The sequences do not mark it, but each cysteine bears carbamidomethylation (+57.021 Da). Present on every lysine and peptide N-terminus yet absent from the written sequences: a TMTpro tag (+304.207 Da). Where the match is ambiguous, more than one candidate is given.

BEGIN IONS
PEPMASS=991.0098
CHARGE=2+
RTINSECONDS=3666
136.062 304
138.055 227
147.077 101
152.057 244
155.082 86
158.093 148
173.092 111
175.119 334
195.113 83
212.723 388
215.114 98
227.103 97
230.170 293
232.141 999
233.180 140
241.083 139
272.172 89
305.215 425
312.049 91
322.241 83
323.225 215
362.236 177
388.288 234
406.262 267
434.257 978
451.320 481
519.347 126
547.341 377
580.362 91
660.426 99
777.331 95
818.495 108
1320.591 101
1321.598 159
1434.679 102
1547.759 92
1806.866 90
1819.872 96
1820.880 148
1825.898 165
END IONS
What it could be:
#1 EILGTAQ[Deamidated]SVGCNVDGR	0.50
#2 EILGTAQSVGCNVDGR via the M+1 peak	0.30
Deamidation and a 13C precursor both add about 1 Da.
Assigned peaks, taking the likeliest candidate:
232.141: y(2)
434.257: b(1)
305.215: intact tag
547.341: b(2)
175.119: y(1)
406.262: a(1)
158.093: y(1)-NH3
519.347: a(2)
173.092: internal-TA
818.495: b(5)
660.426: b(3)
215.114: y(2)-NH3
777.331: y(7)
1547.759: y(15)
155.082: internal-TA-H2O

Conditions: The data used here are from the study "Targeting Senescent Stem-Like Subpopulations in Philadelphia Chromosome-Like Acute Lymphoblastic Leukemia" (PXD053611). Species: Mus musculus. Recorded for this sample: run type: fraction series; material: leukemia cells from xenograft; health: CRLF2-rearranged Ph-like B-cell acute lymphoblastic leukemia; treatment: ruxolitinib in vivo; extract: TiO2 phosphopeptide enrichment; mixed channels: ruxolitinib 0, 3, 7, 28, 56 days in two xenograft models; fraction: 5. Peptides were generated by digestion with trypsin. The mass spectrometer used was Q Exactive HF, with HCD as the fragmentation method.